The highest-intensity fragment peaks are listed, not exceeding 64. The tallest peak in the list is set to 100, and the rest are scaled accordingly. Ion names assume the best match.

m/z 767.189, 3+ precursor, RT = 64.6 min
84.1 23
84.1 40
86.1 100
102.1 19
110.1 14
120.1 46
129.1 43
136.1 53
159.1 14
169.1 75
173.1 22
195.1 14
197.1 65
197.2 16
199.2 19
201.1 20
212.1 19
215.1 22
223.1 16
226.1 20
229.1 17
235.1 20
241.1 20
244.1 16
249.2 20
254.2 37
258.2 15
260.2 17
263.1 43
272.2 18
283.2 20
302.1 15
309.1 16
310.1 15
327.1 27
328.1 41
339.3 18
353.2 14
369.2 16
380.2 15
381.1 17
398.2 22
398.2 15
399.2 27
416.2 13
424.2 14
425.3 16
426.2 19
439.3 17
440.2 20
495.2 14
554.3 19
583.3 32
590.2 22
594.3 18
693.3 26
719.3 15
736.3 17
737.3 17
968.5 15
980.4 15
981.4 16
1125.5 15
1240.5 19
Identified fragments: 86.1 [immonium L/I], 129.1 [y1-H2O], 737.3 [b15^2+], 416.2 [y3]
Proposed peptide: LALVGLVIMPLAAIPIGKIIRK
Estimated confidence: weak, 60%
Other candidates: nothing close
Measured neutral mass: 2298.545 Da

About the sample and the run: Conditions of this sample: organism: Helicobacter pylori. For digestion, trypsin was used. Fragment tolerance: 0.5 m/z.